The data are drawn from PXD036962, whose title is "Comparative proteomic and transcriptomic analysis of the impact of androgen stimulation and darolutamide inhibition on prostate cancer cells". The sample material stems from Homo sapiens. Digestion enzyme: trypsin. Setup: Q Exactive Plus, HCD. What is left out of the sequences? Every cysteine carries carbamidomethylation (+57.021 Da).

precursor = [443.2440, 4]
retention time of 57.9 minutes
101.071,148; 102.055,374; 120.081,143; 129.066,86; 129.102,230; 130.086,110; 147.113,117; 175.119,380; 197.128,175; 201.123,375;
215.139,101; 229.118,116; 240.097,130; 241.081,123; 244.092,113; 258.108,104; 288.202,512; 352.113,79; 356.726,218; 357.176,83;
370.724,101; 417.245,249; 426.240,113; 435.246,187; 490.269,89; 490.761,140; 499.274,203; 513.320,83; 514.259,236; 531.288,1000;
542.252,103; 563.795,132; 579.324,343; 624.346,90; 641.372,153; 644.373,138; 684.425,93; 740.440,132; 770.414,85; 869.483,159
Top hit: KRLDQVEQELNELR
Confidence: very high, 99%
Modifications: none | Molecular formula: C74H128N24O26 | Error: +2.1 ppm | Explained intensity: 72% | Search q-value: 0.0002 | Protein: Structural maintenance of chromosomes protein 3 (SMC3, Q9UQE7) | Protein positions: 838-851 | Observed mass: 1768.947 Da | Order taken from the database: K1-Q5
Fragment matches:
imm Q 101.071
imm E 102.055
y1 175.119
int. LD-CO 201.123
int. LD 229.118
int. EQ-H2O 240.097
int. DQ 244.092
int. EQ 258.108
y2 288.202
int. LDQ 357.176
b6++ 370.724
y3 417.245
b7-H2O++ 426.240
b7++ 435.246
b8-H2O++ 490.269
b8-NH3++ 490.761
b8++ 499.274
y4-NH3 514.259
y4 531.288
b9++ 563.795
b5-NH3 624.346
b5 641.372
y5 644.373
b6 740.440
b7 869.483